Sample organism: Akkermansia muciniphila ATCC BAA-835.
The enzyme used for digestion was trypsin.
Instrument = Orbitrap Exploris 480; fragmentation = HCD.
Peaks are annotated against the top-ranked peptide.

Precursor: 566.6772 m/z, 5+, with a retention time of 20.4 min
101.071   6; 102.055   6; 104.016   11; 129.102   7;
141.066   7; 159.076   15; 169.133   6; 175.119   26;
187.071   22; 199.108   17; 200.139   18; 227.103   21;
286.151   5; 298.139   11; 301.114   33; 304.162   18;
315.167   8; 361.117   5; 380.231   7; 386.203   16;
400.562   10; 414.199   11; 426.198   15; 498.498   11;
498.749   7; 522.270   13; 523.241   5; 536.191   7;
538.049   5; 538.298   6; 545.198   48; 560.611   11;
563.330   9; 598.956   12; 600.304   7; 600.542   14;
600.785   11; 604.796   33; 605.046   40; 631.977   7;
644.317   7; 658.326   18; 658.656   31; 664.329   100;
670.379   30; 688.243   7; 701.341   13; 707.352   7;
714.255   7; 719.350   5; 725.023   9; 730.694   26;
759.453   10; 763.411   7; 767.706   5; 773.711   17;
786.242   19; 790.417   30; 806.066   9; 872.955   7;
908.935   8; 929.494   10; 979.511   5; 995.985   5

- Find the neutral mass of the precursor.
  Take the m/z, subtract 1.00728, multiply what remains by 5, and you get 2828.350 Da.

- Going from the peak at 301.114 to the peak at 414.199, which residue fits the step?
  Measured gap 113.085 versus residue mass 113.084: a match to leucine or isoleucine (L/I).

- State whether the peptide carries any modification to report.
  Modifications to report: none.

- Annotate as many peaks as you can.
  175.119: y(1) +R; 400.562: y(9) 3+; 522.270: y(12) 3+ +SYD; 560.611: y(13) 3+ +D; 598.956: y(14) 3+ +D; 631.977: y(15) 3+ +V; 995.985: y(16) 2+ +P; 664.329: y(16) 3+; 730.694: y(18) 3+ +AQ; 773.711: y(19) 3+ +E; 806.066: y(20) 3+ +P; 187.071: b(2) +GE; 301.114: b(3) +N; 414.199: b(4) +I; 159.076: a(2); 386.203: a(4); 298.139: PEA internal; 426.198: PEAQ internal; 101.071: Q immonium; 102.055: E immonium

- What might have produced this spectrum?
  GENIPEAQPVDDSYDARRLEENRR (99%)

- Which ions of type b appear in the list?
  b2, b3 and b4.